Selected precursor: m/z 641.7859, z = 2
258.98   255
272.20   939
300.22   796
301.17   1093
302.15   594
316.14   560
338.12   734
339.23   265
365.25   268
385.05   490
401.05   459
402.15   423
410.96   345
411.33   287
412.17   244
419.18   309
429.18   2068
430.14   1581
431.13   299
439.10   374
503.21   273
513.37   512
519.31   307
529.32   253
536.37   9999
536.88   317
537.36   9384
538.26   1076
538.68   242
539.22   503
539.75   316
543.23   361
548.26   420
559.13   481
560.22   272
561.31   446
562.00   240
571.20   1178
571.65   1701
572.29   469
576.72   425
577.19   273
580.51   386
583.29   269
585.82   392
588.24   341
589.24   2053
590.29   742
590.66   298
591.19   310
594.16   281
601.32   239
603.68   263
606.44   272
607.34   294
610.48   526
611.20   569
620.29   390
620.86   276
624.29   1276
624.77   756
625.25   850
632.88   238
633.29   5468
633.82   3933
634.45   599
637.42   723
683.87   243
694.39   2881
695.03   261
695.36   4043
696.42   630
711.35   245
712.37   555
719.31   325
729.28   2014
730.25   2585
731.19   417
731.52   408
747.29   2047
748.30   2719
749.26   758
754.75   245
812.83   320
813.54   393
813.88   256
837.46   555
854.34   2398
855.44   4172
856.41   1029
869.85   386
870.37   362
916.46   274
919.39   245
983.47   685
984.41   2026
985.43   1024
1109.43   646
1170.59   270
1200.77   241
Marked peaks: 536.37 = y_4 | 694.39 = y_6 | 854.34 = y_7 | 429.18 = b_4 | 589.24 = b_5 | 747.29 = b_7 | 729.28 = b_7-18 | 571.20 = b_5-18 | 272.20 = a_3 | 300.22 = b_3 | 590.29 = b_5 13C | 338.12 = y_2 | 637.42 = y_5 | 983.47 = y_8 | 620.29 = y_5-17 | 719.31 = a_7 | 519.31 = y_4-17
Sequences that fit: {"LGEEC(+57.02)GTPTYR": 0.99}
Elemental formula: C53H83N15O20S
Precursor mass error: -6.8 ppm
Bond coverage: 6 of 10
From protein: Amino acid transporter transmembrane domain-containing protein (AB1Y20_023714, A0AB34JEG8)
Position in protein: 125-135
Species: Prymnesium parvum

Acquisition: Derived from Prymnesium parvum. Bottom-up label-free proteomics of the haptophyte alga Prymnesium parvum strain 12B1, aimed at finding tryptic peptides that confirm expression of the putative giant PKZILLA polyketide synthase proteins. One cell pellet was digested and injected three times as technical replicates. Proteins were proteolysed with trypsin. Instrument: Orbitrap Fusion (fragmentation by CID). Fragments were measured at unit resolution, so match them within 0.5 m/z.